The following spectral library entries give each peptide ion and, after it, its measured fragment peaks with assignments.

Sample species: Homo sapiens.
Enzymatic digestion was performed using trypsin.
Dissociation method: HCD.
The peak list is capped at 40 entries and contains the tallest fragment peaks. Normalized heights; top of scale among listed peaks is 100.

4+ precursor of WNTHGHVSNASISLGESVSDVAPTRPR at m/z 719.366
(159.093, 17) W immonium
(173.130, 12)
(398.747, 22) y(7)^2+
(508.725, 7) b(9)-NH3^2+
(517.236, 13) b(9)^2+
(544.242, 7) b(10)-NH3^2+
(552.754, 7) b(10)^2+
(553.256, 14)
(578.750, 13)
(587.266, 47) b(11)-H2O^2+
(592.832, 26) y(11)^2+
(596.269, 23) b(5)
(601.302, 6)
(626.380, 6) y(5)
(632.366, 7)
(653.319, 5)
(657.348, 6) y(12)^2+
(657.847, 17)
(668.341, 6)
(684.338, 15)
(685.856, 95) y(13)^2+
(687.324, 22) b(13)-H2O^2+
(696.328, 16) b(13)^2+
(702.343, 16)
(711.329, 6)
(742.401, 26) y(14)^2+
(742.902, 27) y(14)^2+ isotope
(743.392, 9)
(776.911, 12) y(15)-H2O^2+
(785.915, 100) y(15)^2+
(796.487, 7) y(7)
(832.390, 5) b(7)
(842.459, 27) y(16)^2+
(859.439, 6)
(885.977, 29) y(17)^2+
(921.983, 11)
(979.009, 7)
(1022.035, 6) y(20)^2+
(1022.520, 6)
(1168.580, 5)
ID confidence: 99%